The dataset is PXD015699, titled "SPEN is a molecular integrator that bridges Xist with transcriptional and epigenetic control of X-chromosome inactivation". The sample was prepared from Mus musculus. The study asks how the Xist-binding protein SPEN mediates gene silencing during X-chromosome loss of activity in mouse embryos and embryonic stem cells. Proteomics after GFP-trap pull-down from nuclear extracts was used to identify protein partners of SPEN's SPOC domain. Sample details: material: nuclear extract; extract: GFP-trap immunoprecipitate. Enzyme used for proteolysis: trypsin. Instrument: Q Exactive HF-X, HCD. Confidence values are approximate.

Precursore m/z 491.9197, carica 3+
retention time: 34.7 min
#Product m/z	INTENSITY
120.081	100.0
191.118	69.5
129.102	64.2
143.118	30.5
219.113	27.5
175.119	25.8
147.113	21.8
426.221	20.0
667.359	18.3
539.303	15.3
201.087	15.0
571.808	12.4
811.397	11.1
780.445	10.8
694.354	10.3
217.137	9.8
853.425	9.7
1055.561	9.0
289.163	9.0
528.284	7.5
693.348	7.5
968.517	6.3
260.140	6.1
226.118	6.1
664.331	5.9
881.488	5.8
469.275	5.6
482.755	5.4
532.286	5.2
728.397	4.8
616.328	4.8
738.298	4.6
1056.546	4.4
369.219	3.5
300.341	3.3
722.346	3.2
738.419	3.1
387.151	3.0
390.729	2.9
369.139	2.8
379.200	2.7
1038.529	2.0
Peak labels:
175.119	y1
289.163	y2
426.221	y3
539.303	y4
667.359	y5
780.445	y6
390.729	y6++
881.488	y7
968.517	y8
1055.561	y9
528.284	y9++
219.113	b2
1038.529	y9-NH3
693.348	y12-NH3++
191.118	a2
201.087	AE internal
120.081	immonium F
Suggested sequence: AFAESSTLQIHNR
Confidence in the match: 99%
PTMs: none
Explained intensity: 59%
Backbone bonds with an ion: 10 of 12
Order not shown by the fragments: A1-F2, A3-E4